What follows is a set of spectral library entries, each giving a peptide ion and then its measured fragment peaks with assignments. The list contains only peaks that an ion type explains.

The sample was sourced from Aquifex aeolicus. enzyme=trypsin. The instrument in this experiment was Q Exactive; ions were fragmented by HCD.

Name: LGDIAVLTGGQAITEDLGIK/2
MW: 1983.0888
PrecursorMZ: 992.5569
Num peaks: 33
171.113 9 b2
185.128 13 internal IA
213.159 7 internal VL
215.138 11 internal LT
284.197 21 internal IAV
286.139 66 b3
300.155 7 internal DIA
317.219 15 y3
357.176 48 internal GDIA
371.228 24 a4
397.282 7 internal IAVL
399.223 20 b4
430.303 22 y4
442.266 18 a5
470.260 41 b5
541.335 16 a6
545.328 16 y5
551.319 8 b6-H2O
569.329 50 b6
674.377 10 y6
682.418 9 b7
765.455 8 b8-H2O
775.418 40 y7
888.502 16 y8
959.540 21 y9
1087.597 9 y10
1144.619 29 y11
1201.641 91 y12
1302.688 100 y13
1398.748 8 y14-NH3
1415.773 92 y14
1514.843 37 y15
1585.875 17 y16
Confidence: 90%

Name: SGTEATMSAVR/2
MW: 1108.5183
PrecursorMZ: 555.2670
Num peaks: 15
175.119 50 y1
228.098 25 b3-H2O
246.108 15 b3
345.222 10 y3
357.142 22 b4-H2O
375.150 9 b4
428.178 14 b5-H2O
432.257 29 y4
474.239 17 y9-H2O++
529.222 9 b6-H2O
546.257 16 parent-H2O++
563.295 38 y5
664.344 100 y6
717.373 12 y7-H2O
864.424 43 y8
Confidence: 99%

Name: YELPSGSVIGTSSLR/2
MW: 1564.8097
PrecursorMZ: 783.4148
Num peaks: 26
157.097 5 internal PS-CO
173.128 8 internal SL-CO
175.119 12 y1
185.091 9 internal PS
201.123 7 internal SL
215.138 10 internal EL-CO
243.133 8 internal EL
265.118 33 a2
293.113 84 b2
298.176 24 internal LPS
329.146 6 internal PSGS
406.196 6 b3
428.215 8 internal PSGSV
541.297 7 internal PSGSVI
563.315 5 y5
580.817 40 y12++
620.338 32 y6
637.362 16 y13++
733.422 27 y7
832.487 9 y8
919.515 7 y9
976.531 27 y10
1063.572 29 y11
1142.608 5 y12-H2O
1160.626 100 y12
1273.712 9 y13
Confidence: 99%

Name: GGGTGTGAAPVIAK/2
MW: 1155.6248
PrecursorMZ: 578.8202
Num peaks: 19
172.071 19 b3
198.088 15 internal GGT-H2O
216.098 12 internal GGT
218.150 39 y2
255.109 10 b4-H2O
273.119 22 b4
310.213 16 internal PVI
312.131 27 b5-H2O
331.235 23 y3
381.249 11 internal APVI
413.179 29 b6-H2O
433.759 20 y10-H2O++
527.357 56 y5
598.396 44 y6
669.439 22 y7
726.449 100 y8
827.500 38 y9
866.507 20 y10-H2O
884.523 57 y10
Confidence: 99%